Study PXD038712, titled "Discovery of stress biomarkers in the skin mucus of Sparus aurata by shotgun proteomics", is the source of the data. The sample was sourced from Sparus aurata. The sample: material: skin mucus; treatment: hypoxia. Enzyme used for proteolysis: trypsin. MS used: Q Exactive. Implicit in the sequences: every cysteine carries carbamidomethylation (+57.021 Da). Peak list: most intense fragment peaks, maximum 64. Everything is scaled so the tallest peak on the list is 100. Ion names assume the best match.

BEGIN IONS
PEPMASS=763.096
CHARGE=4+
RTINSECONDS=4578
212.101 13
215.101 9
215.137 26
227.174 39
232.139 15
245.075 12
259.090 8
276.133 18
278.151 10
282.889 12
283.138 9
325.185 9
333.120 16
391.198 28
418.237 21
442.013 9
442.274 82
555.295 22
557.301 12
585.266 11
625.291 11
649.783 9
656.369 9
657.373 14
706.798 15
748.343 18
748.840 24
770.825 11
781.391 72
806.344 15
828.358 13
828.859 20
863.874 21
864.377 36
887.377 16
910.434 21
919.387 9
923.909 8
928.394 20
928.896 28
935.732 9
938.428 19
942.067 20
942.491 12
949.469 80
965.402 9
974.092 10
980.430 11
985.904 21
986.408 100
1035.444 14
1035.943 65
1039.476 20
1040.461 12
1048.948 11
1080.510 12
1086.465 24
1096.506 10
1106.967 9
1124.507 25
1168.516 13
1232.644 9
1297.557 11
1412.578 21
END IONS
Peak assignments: 232.139 (y2), 418.237 (y4), 555.295 (y5), 278.151 (y5²⁺), 781.391 (y7), 391.198 (y7²⁺), 910.434 (y8), 1039.476 (y9), 1168.516 (y10), 1297.557 (y11), 1412.578 (y12), 706.798 (y12²⁺), 770.825 (y13²⁺), 806.344 (y14²⁺), 1048.948 (y19²⁺), 227.174 (b2)
Best hit: ILFQEAHNGPTTEAQDEEEEPEHSVGR
Estimated probability: 90%
Next best: none close
PTMs: none; Calculated monoisotopic mass: 3048.3697 Da; Share of listed intensity explained: 26%; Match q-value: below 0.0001; From protein: non-specific serine/threonine protein kinase (TAOK1, A0A671UI65); Measured neutral mass: 3048.355 Da; Residues whose order the peaks leave open: F3-N8, G9-E13, P21-E22, S24-V25, G26-R27